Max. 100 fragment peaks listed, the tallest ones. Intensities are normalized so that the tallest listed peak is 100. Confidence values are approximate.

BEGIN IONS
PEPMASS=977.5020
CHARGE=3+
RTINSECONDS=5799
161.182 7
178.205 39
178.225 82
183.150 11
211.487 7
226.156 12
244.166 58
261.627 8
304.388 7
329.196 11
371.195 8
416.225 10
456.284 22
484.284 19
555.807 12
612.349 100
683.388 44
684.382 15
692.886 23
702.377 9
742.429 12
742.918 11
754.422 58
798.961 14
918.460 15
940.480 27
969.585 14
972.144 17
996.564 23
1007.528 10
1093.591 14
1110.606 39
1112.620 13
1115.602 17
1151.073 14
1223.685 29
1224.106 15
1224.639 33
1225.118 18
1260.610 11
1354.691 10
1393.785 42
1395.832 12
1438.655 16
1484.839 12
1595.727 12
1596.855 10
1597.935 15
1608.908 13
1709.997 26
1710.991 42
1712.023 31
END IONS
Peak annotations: a2 at 183.150; y3 at 329.196; int PSSV at 371.195; y4 at 416.225; a5 at 456.284; b5 at 484.284; y10(2+) at 555.807; y6 at 612.349; y7 at 683.388; b7-18 at 684.382; b7 at 702.377; y8 at 754.422; b9 at 918.460; y9 at 996.564; y10-17 at 1093.591; y10 at 1110.606; b21-18(2+) at 1151.073; y11 at 1223.685; y22(2+) at 1224.106; y13 at 1393.785; b13 at 1438.655
Top candidate: LPSSVFASEFEEDVGLLNK(gg)AAPVSGPR - very strong, 99%
Bonds covered: 13 of 26 | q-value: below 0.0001 | Organism: Homo sapiens | Precursor neutral mass: 2929.484 Da

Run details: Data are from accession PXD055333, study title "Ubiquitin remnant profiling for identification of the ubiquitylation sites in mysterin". Derived from Homo sapiens. Sample details: strain: HEK293T; material: cells; genotype: mysterin wild type overexpression; extract: K-ε-GG ubiquitin remnant peptide enrichment. The proteins had been digested by trypsin. Measured on Orbitrap Fusion Lumos (HCD).